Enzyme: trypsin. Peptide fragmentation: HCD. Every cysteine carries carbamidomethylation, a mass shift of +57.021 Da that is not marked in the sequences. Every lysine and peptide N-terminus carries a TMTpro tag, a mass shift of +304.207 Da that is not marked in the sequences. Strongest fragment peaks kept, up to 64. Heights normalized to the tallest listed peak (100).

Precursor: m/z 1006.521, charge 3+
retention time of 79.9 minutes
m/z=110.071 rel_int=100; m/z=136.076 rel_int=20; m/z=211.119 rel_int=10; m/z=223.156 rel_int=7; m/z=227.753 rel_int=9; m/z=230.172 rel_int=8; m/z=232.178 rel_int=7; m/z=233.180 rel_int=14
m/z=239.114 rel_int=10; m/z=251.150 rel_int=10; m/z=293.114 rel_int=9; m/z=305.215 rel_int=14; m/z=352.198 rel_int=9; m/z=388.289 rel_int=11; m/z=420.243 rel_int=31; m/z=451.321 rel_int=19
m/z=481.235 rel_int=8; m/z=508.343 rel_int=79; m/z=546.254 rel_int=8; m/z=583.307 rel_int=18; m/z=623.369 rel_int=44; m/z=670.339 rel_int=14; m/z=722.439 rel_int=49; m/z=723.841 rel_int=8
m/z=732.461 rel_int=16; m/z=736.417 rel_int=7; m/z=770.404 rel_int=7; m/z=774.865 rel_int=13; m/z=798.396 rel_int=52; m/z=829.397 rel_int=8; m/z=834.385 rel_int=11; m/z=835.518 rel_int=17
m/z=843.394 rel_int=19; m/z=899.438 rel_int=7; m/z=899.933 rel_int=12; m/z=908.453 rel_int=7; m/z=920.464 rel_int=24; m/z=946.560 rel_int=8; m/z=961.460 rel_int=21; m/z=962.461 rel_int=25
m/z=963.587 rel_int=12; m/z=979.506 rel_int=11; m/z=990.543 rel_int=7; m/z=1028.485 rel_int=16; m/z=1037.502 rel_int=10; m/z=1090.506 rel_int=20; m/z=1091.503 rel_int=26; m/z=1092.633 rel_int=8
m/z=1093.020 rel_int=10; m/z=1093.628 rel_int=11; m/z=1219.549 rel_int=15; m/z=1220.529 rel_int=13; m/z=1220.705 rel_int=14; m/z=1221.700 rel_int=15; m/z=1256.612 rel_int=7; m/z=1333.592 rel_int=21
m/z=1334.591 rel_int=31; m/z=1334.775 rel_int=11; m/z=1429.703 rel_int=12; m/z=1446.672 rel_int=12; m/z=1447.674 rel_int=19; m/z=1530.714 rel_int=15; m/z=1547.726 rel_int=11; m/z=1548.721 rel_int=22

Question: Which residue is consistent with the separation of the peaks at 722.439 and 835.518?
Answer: Measured gap 113.079 versus residue mass 113.084: a match to leucine or isoleucine (L/I).

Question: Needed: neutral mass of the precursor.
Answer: Take the m/z, subtract 1.00728, multiply what remains by 3, and you get 3016.541 Da.

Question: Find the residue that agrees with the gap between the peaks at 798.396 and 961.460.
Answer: gap=163.064; residue=tyrosine (Y); residue mass=163.063

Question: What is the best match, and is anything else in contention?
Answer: DYSQYEENITHLQEQIVDGK
Match probability: 99%

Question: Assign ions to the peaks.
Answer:
451.321 → y1 +K
508.343 → y2 +G
623.369 → y3 +D
722.439 → y4 +V
835.518 → y5 +I
963.587 → y6 +Q
1092.633 → y7 +E
420.243 → b1 +D
583.307 → b2 +Y
670.339 → b3 +S
798.396 → b4 +Q
961.460 → b5 +Y
1090.506 → b6 +E
1219.549 → b7 +E
1333.592 → b8 +N
1446.672 → b9 +I
1547.726 → b10 +T
899.438 → b12^2 +HL
946.560 → y6-17
834.385 → b11-17^2
770.404 → a4
211.119 → TH-28 internal
223.156 → HL-28 internal
239.114 → TH internal
251.150 → HL internal
293.114 → YE internal
352.198 → ITH internal
110.071 → immonium H
136.076 → immonium Y
305.215 → whole tag
899.933 → b12^2 iso1
962.461 → b5 iso1
1091.503 → b6 iso1
1093.628 → y7 iso1
1334.591 → b8 iso1
1447.674 → b9 iso1

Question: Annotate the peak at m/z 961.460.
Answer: The peak at m/z 961.460 is assigned to b5, which represents the first 5 residues (DYSQY), charge 1+.

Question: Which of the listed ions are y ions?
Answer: y1, y2, y3, y4, y5, y6 and y7.